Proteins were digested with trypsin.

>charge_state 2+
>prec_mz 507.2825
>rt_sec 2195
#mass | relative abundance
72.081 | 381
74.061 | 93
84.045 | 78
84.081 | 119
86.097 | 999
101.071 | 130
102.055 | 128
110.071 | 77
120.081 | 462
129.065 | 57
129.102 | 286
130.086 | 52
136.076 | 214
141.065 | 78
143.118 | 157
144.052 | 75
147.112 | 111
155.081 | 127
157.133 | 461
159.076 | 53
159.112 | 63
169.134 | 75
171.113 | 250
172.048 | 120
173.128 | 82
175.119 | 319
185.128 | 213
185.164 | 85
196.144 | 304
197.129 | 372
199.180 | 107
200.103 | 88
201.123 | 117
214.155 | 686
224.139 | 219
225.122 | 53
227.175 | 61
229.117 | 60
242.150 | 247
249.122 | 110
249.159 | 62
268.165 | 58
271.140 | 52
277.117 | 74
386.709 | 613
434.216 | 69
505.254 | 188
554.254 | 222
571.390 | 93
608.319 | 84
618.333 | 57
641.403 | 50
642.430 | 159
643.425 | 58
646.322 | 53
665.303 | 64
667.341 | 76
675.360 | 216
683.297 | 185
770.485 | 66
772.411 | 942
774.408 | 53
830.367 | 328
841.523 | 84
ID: QLPGLAMQR
Match probability: 99%
Molecular formula: C43H76N14O12S
Calculated mass: 1012.5488 Da
Share of listed intensity explained: 52%
Cleavages seen: 6 of 8
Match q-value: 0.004
Neutral mass: 1012.550 Da
Fragment assignments:
ion	m/z
imm. Q-NH3	84.045
imm. L/I	86.097
a1+	101.071
internal-GL-CO	143.118
internal-PG	155.081
internal-LA-CO	157.133
internal-GL	171.113
y1+	175.119
internal-LA	185.128
a2+	214.155
b2-H2O+	224.139
b2-NH3+	225.122
b2+	242.150
internal-LPG	268.165
y7++	386.709
y3+	434.216
y4+	505.254
y5+	618.333
y6+	675.360
y7+	772.411